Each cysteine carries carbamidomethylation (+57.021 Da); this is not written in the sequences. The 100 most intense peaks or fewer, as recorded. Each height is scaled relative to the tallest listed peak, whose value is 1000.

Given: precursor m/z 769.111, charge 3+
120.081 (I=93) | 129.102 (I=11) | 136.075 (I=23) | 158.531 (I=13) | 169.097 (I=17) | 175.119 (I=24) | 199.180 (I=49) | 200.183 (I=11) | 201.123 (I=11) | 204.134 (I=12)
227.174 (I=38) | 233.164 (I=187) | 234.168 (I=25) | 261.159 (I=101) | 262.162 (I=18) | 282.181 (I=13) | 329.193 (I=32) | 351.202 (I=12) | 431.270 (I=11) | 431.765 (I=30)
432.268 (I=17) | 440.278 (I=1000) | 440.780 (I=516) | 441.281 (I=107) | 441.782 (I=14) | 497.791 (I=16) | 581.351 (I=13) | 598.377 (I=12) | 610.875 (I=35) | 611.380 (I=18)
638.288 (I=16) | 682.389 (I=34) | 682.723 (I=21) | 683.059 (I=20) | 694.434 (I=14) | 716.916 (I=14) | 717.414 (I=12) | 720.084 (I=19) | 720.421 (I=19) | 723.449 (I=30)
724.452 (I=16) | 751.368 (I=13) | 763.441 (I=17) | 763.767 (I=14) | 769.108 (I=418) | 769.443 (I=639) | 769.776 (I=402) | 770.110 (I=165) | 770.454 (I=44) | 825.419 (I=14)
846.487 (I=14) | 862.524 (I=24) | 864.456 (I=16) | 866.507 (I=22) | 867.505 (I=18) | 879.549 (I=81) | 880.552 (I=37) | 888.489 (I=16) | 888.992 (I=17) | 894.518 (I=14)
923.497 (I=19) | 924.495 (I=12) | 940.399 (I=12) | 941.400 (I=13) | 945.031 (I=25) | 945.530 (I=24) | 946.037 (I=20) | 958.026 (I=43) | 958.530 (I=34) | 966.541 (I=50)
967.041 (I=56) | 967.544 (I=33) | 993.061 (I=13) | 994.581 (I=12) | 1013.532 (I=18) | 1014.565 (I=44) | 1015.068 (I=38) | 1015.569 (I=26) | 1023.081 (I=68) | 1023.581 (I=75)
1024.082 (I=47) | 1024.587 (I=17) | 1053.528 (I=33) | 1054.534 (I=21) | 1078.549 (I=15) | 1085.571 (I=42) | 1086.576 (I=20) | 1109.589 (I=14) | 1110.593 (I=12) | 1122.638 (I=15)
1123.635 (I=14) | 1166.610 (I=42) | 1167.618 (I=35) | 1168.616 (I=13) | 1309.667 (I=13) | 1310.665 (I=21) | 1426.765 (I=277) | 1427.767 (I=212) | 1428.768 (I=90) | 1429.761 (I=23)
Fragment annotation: 175.119: y1 | 329.193: y3 | 598.377: y5 | 879.549: y8 | 440.278: y8^2+ | 994.581: y9 | 497.791: y9^2+ | 610.875: y11^2+ | 716.916: y13^2+ | 966.541: y18^2+ | 1023.081: y19^2+ | 682.389: y19^3+ | 720.084: y20^3+ | 261.159: b2 | 1085.571: b10 | 1426.765: b13 | 581.351: y5-NH3 | 694.434: y6-NH3 | 862.524: y8-NH3 | 431.765: y8-NH3^2+ | 958.026: y18-NH3^2+ | 1014.565: y19-NH3^2+ | 233.164: a2 | 769.108: parent^3+ | 169.097: int(PA) | 199.180: int(II-CO) | 227.174: int(II) | 282.181: int(PAI) | 120.081: imm F | 200.183: int(II-CO) M+1 | 234.168: a2 M+1 | 262.162: b2 M+1 | 432.268: y8-NH3^2+ M+1 | 440.780: y8^2+ M+1 | 441.281: y8^2+ M+2 | 441.782: y8^2+ M+3 | 611.380: y11^2+ M+1 | 682.723: y19^3+ M+1 | 683.059: y19^3+ M+2 | 717.414: y13^2+ M+1 | 720.421: y20^3+ M+1 | 769.443: parent^3+ M+1 | 769.776: parent^3+ M+2 | 770.110: parent^3+ M+3 | 880.552: y8 M+1 | 958.530: y18-NH3^2+ M+1 | 967.041: y18^2+ M+1 | 967.544: y18^2+ M+2 | 1015.068: y19-NH3^2+ M+1 | 1015.569: y19-NH3^2+ M+2 | 1023.581: y19^2+ M+1 | 1024.082: y19^2+ M+2 | 1024.587: y19^2+ M+3 | 1086.576: b10 M+1 | 1427.767: b13 M+1 | 1428.768: b13 M+2 | 1429.761: b13 M+3
First choice: FIIGATNRPDIIDPAILRPGR, probability 0.99
Modifications: none
Molecular formula: C104H173N31O28
Backbone bonds with an ion: 10 of 20
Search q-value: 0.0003
Protein match: Transitional endoplasmic reticulum ATPase (VCP, P55072)
Order taken from the database: G4-R8, P9-D10, P14-I16, L17-R18, P19-G20

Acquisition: Derived from Homo sapiens. Sample details: strain: hTERT ipn02.3 2lambda Schwann cell line; material: cultured Schwann cells; genotype: NF2 knockout; clone: NF2 knockout clone 3; medium: DMEM with 10% fetal bovine serum; extract: multiplexed kinase inhibitor bead (MIB) enrichment. The protein sample was treated with trypsin for digestion. Acquired on Q Exactive HF with HCD.